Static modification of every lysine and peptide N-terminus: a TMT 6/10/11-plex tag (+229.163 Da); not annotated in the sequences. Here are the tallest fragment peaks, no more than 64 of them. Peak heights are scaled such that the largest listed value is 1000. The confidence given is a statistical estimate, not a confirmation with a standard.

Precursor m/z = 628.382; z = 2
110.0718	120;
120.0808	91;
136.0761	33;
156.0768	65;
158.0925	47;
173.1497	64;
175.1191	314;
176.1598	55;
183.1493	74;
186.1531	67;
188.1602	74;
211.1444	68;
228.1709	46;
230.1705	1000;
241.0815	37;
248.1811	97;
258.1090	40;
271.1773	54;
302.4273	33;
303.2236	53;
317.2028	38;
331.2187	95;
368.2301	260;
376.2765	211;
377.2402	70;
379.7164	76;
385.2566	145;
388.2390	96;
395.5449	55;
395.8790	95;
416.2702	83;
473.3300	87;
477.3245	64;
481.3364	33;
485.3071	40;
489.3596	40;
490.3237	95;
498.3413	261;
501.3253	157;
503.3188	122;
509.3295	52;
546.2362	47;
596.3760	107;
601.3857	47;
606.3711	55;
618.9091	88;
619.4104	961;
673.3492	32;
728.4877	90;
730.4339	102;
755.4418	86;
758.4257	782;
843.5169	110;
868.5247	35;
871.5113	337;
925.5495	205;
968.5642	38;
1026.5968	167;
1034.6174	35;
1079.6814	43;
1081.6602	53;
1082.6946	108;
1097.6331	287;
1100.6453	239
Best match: TGLQELPLR (confidence 99%)
Modifications: only the fixed ones
Theoretical neutral mass: 1254.7499 Da
Intensity explained: 49%
Bond coverage: 7 of 8
Residues whose order the peaks leave open: Q4-E5
Identified fragments:
- y1-NH3, 158.0925
- y1, 175.1191
- cleaved tag, 230.1705
- y2-NH3, 271.1773
- a1, 303.2236
- b1, 331.2187
- y3-NH3, 368.2301
- y3, 385.2566
- b2, 388.2390
- a3, 473.3300
- y4, 498.3413
- b3, 501.3253
- a5, 730.4339
- y6, 755.4418
- b5, 758.4257
- a6, 843.5169
- y7, 868.5247
- b6, 871.5113
- y8, 925.5495
- b7, 968.5642

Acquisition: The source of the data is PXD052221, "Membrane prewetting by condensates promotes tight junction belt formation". Sample species: Canis lupus familiaris. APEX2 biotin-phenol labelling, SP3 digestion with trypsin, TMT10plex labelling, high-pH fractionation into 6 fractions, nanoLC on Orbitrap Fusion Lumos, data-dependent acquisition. Conditions of this sample: strain: MDCK-II. Protein cleavage by trypsin. MS/MS acquired on Orbitrap Fusion Lumos.